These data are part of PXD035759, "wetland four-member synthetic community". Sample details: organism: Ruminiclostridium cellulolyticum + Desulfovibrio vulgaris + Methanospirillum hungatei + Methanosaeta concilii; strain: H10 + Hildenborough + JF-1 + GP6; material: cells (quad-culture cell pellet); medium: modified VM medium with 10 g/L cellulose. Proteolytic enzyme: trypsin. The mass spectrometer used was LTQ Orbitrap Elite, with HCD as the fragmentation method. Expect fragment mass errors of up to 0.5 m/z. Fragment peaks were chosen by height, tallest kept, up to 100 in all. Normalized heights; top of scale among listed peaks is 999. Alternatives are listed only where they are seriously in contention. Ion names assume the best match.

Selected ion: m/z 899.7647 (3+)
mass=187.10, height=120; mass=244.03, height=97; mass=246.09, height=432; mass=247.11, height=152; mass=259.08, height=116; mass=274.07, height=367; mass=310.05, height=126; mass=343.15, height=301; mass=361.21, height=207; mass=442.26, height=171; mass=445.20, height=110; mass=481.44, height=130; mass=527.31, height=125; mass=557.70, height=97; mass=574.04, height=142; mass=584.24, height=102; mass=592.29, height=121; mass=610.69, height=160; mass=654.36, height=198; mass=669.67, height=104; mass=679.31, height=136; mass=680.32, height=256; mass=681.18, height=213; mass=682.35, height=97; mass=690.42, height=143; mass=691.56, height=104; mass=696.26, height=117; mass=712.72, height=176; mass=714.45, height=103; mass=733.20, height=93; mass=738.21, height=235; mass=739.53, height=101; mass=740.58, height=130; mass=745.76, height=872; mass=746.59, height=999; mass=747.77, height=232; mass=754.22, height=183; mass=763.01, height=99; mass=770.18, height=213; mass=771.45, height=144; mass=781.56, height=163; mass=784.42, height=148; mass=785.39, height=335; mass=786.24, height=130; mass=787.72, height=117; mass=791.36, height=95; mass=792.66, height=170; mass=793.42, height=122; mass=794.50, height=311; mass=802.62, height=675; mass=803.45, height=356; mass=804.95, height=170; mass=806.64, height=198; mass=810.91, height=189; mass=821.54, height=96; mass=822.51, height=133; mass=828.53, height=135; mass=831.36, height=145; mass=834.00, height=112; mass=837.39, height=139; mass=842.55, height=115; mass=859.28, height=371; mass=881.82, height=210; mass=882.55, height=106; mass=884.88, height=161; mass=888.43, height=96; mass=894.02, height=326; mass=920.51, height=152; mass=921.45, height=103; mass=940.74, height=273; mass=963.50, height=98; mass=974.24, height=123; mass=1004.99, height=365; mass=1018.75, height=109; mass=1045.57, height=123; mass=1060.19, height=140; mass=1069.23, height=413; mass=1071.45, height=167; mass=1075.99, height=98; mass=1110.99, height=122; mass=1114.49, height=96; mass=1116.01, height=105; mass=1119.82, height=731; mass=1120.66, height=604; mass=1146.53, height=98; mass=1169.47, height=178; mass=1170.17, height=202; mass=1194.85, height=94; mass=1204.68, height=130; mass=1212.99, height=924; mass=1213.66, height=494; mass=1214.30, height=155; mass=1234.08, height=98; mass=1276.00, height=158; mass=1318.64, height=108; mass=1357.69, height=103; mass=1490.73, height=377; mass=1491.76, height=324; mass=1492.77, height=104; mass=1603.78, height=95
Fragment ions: 1212.99 y21++, 745.76 y13++, 1119.82 y19++, 802.62 y14++, 246.09 a2, 1069.23 y18++, 1490.73 y13, 859.28 y15++, 274.07 b2, 1004.99 y17++, 894.02 precursor-H2O+++, 1491.76 y13 isotope, 343.15 b3-H2O, 940.74 y16++, 361.21 b3, 1169.47 y20++, 442.26 b4-H2O, 920.51 y8, 690.42 b6, 921.45 y8 isotope, 1146.53 y10-NH3, 963.50 b8-H2O, 1603.78 y14
Ranking:
- SWSVTEQYLIPTEKDQPNTSMSR: 99%
Chemical formula: C116H181N31O41S; Precursor mass error: -1.1 ppm; Explained intensity: 38%; Bonds covered: 10 of 22; From protein: Endoglucanase F (celCCF, P37698); Position in protein: 109-131; Order not fixed by the main ion series: S1-W2, P11-D15, Q16-R23